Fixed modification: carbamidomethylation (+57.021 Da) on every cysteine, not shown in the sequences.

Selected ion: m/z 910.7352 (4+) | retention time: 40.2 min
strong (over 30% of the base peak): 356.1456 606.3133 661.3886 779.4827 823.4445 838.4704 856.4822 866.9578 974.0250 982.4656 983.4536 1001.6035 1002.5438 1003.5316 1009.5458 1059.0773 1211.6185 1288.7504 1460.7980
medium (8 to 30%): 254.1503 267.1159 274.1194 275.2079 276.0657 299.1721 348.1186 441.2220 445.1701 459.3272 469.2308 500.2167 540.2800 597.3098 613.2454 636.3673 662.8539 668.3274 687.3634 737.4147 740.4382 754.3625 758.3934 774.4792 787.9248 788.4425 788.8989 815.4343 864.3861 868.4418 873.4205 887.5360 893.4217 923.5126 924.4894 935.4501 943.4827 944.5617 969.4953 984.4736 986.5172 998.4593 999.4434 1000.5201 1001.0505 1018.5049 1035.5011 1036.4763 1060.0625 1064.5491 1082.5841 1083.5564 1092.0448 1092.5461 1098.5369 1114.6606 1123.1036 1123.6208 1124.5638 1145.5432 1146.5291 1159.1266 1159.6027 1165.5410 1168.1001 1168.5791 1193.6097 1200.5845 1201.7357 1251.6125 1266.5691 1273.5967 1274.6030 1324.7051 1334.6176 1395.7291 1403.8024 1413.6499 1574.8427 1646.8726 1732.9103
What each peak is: 275.2079 is y(2), 459.3272 is y(4), 661.3886 is y(6), 774.4792 is y(7), 1001.6035 is y(10), 1288.7504 is y(13), 1460.7980 is y(15), 1574.8427 is y(16), 787.9248 is y(16)++, 823.4445 is y(17)++, 1732.9103 is y(18), 866.9578 is y(18)++, 974.0250 is y(20)++, 1009.5458 is y(21)++, 1059.0773 is y(22)++, 1123.1036 is y(23)++, 856.4822 is b(8), 1082.5841 is b(10), 1211.6185 is b(11), 606.3133 is b(11)++, 1324.7051 is b(12), 662.8539 is b(12)++, 1395.7291 is b(13), 1646.8726 is y(33)-H2O++, 636.3673 is b(6)-H2O, 737.4147 is b(7)-H2O, 838.4704 is b(8)-H2O, 1193.6097 is b(11)-H2O, 597.3098 is b(11)-H2O++, 1168.1001 is b(23)-NH3++, 299.1721 is internal AQV, 356.1456 is internal PEE, 469.2308 is internal PEEI, 668.3274 is internal PEEIAQ
Suggested sequence: EISKPVTTPEEIAQVATISANGDSSIGGLISDALKK
Match confidence: secure
Competing matches: none
Calculated mass: 3638.9255 Da
Precursor mass error: -3.8 ppm
Explained intensity: 47%
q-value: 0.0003
Neutral mass: 3638.912 Da

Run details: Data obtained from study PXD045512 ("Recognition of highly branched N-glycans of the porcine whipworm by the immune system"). Organism: Trichuris suis. SDS-PAGE band excised, reduced, alkylated, in-gel trypsin digestion; nano-LC on Acclaim PepMap C18 (25 cm) with acetonitrile/formic acid gradient; Q Exactive HF Orbitrap, positive mode, top-10 HCD data-dependent acquisition. The enzyme used for digestion was trypsin.